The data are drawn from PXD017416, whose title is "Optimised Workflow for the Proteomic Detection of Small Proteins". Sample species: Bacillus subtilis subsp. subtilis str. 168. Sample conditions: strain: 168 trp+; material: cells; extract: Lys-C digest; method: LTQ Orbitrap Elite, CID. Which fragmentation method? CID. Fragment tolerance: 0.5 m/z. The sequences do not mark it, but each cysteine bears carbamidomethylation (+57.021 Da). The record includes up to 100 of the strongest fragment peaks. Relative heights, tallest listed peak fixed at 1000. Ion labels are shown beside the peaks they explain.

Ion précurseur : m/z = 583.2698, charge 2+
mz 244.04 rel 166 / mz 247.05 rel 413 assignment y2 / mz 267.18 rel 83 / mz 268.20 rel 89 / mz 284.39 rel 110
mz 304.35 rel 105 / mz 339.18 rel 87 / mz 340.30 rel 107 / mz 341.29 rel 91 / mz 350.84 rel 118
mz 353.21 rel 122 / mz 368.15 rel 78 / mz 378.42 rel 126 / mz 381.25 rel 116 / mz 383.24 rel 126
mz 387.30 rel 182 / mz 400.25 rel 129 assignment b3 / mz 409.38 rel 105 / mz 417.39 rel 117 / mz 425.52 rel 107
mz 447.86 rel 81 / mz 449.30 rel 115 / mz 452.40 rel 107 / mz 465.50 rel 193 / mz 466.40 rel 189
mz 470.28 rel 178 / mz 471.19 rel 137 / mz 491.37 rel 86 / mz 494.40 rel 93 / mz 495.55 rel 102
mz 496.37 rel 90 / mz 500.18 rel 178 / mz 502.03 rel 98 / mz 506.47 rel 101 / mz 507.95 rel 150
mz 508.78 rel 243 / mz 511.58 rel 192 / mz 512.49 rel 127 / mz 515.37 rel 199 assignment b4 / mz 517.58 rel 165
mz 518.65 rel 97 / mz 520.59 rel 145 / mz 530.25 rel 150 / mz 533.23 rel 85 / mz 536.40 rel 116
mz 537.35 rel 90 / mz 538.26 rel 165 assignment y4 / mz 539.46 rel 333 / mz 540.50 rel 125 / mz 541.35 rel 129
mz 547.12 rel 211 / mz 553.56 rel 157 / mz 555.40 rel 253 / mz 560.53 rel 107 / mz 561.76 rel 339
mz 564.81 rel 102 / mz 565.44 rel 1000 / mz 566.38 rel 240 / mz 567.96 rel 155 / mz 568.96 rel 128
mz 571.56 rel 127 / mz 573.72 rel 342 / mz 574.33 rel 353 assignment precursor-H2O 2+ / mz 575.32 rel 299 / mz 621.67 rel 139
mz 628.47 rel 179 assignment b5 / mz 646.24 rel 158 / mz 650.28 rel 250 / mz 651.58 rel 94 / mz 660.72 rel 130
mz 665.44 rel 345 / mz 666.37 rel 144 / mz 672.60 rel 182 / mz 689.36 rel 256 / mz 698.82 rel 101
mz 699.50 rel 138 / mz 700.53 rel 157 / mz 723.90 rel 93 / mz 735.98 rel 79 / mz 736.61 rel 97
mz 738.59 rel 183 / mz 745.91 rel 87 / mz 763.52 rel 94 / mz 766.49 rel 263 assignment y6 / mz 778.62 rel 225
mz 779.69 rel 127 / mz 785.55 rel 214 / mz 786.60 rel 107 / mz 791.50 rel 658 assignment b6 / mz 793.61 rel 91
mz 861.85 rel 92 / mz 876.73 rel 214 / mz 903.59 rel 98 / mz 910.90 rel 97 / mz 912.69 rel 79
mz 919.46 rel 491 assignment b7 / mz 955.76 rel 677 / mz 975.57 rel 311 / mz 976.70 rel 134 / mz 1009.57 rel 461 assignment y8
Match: (+43.01)-IGWDLYQPM 0.40 or none of these 0.60